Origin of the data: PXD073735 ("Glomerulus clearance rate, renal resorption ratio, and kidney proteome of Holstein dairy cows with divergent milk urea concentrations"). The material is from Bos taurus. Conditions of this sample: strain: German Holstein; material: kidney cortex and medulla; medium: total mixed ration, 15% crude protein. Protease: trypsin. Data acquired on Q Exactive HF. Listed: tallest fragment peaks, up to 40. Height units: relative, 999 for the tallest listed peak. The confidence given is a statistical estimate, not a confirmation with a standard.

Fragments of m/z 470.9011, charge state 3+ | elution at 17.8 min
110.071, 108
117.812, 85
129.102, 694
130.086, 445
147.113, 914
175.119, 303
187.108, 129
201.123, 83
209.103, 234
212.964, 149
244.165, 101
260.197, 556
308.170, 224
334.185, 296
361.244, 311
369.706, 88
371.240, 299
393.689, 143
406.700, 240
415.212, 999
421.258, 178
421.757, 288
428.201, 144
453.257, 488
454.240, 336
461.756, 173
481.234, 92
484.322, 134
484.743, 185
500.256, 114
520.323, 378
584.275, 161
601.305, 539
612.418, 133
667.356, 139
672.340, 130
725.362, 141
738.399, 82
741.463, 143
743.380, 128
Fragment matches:
147.113 → y1
260.197 → y2
361.244 → y3
428.201 → y10(3+)
393.689 → b6(2+)
129.102 → y1-H2O
130.086 → y1-NH3
Plausible peptides:
#1 KDEQERC(+47.98)ITIK (35%)